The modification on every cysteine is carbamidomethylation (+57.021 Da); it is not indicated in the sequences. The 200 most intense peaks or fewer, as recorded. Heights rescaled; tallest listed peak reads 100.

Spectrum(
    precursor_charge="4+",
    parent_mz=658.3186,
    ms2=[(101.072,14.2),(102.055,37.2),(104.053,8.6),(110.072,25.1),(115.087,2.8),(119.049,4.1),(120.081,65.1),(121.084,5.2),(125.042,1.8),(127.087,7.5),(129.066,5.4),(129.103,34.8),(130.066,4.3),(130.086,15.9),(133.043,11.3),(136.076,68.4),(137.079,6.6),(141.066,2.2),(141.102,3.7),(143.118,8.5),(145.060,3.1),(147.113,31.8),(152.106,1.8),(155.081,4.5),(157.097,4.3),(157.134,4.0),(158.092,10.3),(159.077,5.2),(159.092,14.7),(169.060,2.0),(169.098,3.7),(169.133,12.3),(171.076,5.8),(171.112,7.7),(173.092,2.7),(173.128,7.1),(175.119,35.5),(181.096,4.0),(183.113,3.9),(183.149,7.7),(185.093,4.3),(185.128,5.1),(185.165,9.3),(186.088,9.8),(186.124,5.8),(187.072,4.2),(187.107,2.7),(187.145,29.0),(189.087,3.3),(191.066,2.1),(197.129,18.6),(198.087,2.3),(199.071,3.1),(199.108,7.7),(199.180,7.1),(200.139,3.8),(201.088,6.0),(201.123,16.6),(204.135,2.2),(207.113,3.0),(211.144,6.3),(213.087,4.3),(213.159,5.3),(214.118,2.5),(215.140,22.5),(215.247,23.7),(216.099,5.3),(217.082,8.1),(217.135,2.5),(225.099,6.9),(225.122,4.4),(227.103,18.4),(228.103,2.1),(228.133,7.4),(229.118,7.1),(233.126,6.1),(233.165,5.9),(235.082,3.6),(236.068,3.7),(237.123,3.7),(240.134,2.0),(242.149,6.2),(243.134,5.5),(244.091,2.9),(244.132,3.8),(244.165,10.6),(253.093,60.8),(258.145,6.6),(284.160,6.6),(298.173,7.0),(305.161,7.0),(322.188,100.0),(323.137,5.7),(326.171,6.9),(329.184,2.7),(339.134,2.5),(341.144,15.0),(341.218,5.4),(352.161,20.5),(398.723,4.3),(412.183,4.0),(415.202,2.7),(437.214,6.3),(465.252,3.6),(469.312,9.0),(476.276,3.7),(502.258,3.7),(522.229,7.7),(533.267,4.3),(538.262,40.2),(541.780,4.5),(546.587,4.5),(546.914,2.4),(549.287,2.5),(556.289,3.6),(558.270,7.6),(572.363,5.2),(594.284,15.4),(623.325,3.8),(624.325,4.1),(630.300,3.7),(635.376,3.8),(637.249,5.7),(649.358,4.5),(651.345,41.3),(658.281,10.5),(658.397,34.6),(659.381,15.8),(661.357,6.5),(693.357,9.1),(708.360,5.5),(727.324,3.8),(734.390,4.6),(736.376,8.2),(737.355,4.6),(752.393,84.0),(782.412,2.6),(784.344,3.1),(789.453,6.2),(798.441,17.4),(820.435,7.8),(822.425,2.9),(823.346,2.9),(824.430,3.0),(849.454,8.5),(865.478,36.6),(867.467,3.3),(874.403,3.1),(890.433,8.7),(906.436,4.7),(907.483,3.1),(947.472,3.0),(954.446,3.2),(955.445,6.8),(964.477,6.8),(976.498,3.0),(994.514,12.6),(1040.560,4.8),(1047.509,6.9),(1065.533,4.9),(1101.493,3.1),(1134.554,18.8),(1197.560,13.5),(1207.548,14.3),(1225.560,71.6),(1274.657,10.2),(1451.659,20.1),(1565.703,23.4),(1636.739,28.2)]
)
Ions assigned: y1 (175.119) | y2 (322.188) | y3 (437.214) | y4 (538.262) | y5 (651.345) | y6 (752.393) | y7 (865.478) | y8 (994.514) | b2 (253.093) | b3 (352.161) | b4 2+ (233.126) | b6 (736.376) | b7 (849.454) | b8 (964.477) | b9 (1065.533) | b9 2+ (533.267) | b10 (1225.560) | b12 (1451.659) | b13 (1565.703) | b14 (1636.739) | y1-NH3 (158.092) | y2-NH3 (305.161) | y6-H2O (734.390) | b2-H2O (235.082) | b10-H2O (1207.548) | a2 (225.099) | int(AE-CO) (173.092) | int(VI-CO) (185.165) | int(NA) (186.088) | int(IT-CO) (187.145) | int(DT-CO) (189.087) | int(IT-H2O) (197.129) | int(DT-H2O) (199.071) | int(PE-CO) (199.108) | int(AE) (201.088) | int(ID-CO) (201.123) | int(VI) (213.159) | int(IT) (215.140) | int(EN-CO) (216.099) | int(DT) (217.082) | int(EI-H2O) (225.122) | int(PE) (227.103) | int(ID) (229.118) | int(EI) (243.134) | int(EN) (244.091) | int(PEN-H2O) (323.137) | int(PEN) (341.144) | int(PENA) (412.183) | Imm-E (102.055) | Imm-H (110.072) | Imm-F (120.081) | Imm-C(cam) (133.043) | Imm-F iso1 (121.084)
Top candidate: DHVIDRIDTCPENAEITLTDFR [0.99]
PTMs: only the fixed ones; Formula: C111H176N32O40S; Theoretical neutral mass: 2629.2442 Da; Error: +0.4 ppm; Matched intensity: 56%; Bonds covered: 18 of 21; Source protein: Thrombospondin 4a (thbs4a, A0A0R4I9N1); Position in protein: 705-726; Taxon: Danio rerio; Stretches of unproven order: D1-H2, D5-R6, P11-E12

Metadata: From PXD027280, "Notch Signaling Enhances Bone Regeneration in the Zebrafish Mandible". This one is from Danio rerio. Recorded for this sample: material: regenerating mandible tissue. Peptides were generated by digestion with trypsin. The instrument was Q Exactive HF. Multiply charged fragments may be listed at their singly charged m/z, since the data were charge-deconvoluted.